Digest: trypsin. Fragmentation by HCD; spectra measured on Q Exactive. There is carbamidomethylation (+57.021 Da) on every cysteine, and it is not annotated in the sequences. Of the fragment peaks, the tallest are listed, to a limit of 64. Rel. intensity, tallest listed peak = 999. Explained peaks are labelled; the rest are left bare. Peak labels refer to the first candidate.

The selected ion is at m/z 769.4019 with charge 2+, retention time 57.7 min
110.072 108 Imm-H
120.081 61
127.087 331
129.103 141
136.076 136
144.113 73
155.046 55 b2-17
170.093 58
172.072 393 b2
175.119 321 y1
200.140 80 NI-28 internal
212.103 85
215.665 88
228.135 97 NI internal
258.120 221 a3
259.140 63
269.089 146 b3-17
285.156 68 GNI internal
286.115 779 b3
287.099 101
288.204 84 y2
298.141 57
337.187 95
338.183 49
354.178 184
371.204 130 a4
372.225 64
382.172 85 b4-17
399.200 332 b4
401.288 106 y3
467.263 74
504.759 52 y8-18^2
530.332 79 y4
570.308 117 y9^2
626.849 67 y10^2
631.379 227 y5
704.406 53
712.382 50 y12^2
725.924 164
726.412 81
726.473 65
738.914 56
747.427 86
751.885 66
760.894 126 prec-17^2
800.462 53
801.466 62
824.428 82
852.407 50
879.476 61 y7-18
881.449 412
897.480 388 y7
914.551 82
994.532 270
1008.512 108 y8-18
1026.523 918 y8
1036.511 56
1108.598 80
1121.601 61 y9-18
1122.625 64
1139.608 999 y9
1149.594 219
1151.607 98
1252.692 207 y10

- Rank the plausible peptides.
  NGNIIEEHTEILR
Match confidence: confident